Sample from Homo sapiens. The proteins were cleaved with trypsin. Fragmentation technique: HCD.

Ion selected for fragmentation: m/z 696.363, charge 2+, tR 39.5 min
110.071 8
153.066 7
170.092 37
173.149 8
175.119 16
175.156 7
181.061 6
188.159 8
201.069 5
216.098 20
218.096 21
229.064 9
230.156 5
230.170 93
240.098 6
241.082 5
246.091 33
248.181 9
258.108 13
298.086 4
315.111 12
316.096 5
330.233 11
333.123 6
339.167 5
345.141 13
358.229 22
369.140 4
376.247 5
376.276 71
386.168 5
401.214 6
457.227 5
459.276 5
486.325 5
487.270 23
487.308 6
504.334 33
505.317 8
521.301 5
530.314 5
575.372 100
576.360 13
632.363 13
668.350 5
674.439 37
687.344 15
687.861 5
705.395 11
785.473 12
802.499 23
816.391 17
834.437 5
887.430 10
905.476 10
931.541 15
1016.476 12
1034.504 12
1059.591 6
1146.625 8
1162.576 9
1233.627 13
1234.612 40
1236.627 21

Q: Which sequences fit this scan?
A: NMSQEQVAQK[TMT6plex]
ID confidence: 99%

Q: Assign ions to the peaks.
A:
376.276: y1
504.334: y2
575.372: y3
674.439: y4
802.499: y5
931.541: y6
1059.591: y7
1146.625: y8
246.091: b2
333.123: b3
486.325: y2-H2O
487.308: y2-NH3
785.473: y5-NH3
521.301: y7-H2O++
229.064: b2-NH3
315.111: b3-H2O
316.096: b3-NH3
218.096: a2
216.098: internal SQ
240.098: internal QE-H2O
258.108: internal QE
345.141: internal SQE
386.168: internal QEQ
230.170: whole tag

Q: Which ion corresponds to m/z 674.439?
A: The ion at m/z 674.439 is y4, corresponding to the last 4 residues (VAQK), charge 1+.